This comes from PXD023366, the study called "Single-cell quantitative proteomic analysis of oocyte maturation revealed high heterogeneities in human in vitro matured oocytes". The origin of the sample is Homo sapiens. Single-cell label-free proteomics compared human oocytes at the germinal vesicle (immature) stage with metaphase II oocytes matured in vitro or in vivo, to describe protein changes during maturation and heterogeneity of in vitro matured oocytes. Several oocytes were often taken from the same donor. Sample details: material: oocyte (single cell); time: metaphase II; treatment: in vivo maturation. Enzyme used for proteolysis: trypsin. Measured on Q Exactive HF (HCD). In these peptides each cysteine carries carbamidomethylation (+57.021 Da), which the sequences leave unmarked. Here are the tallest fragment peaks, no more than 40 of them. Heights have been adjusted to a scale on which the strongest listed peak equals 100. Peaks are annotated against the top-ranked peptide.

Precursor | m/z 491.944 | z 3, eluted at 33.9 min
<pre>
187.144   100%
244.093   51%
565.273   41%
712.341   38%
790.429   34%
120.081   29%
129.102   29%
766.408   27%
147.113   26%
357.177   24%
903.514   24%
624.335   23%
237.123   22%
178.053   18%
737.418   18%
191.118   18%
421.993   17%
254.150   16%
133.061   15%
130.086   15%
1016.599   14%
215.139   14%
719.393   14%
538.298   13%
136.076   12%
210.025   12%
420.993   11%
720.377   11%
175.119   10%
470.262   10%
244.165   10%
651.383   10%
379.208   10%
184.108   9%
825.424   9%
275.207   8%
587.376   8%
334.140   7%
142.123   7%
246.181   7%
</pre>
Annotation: {"y1": 147.11, "y2": 275.21, "y6": 719.39, "y7": 790.43, "y8": 903.51, "y9": 1016.60, "b2": 215.14, "y1-H2O": 129.10, "y1-NH3": 130.09, "b7-H2O": 737.42, "a2": 187.14, "internal-IDQ": 357.18, "internal-IDQL": 470.26}
Candidate: TIDQLLADESLKK 99%
Modified residues: none | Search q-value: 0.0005 | Species: Homo sapiens | Precursor neutral mass: 1472.810 Da | Order not shown by the fragments: T1-I2, D3-Q4, D8-L11